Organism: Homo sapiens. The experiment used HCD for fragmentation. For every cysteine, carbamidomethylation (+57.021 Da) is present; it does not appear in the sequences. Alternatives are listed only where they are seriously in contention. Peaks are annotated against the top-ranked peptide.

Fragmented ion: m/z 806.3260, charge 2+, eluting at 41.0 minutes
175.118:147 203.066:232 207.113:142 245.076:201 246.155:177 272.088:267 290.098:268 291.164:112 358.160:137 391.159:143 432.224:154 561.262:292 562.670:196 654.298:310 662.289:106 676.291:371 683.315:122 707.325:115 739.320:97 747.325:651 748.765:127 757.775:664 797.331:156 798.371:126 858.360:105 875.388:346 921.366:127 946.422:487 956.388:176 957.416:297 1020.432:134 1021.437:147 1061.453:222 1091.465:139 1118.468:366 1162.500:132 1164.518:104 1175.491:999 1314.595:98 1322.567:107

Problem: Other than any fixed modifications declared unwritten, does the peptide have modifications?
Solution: Yes, list deamidation on Q14.

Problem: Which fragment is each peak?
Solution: {"y1 +R": 175.118, "y2 +A": 246.155, "y4 +GQ[+0.9840]": 432.224, "y5 +E": 561.262, "y6 +D": 676.291, "y7 +A": 747.325, "y8 +Q": 875.388, "y9 +A": 946.422, "y10 +D": 1061.453, "y11 +G": 1118.468, "y12 +G": 1175.491, "y13 +F": 1322.567, "b2 +SD": 203.066, "b3 +S": 290.098, "y8-NH3": 858.360, "b3-H2O": 272.088, "int(DE)": 245.076}

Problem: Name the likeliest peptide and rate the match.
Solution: SDSFGGDAQADEGQ[+0.9840]AR, probability 99%

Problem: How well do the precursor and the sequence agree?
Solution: The calculated m/z equals 806.3295; accordingly, the error equals -4.4 ppm.

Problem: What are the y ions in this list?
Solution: y1, y2, y4, y5, y6, y7, y8, y9, y10, y11, y12 and y13.

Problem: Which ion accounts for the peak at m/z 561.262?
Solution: mz=561.262; ion=y5; description=the last 5 residues (EGQAR), charge 1+

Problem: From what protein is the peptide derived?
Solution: DNA replication licensing factor MCM5 (MCM5, P33992), residues 12 to 27.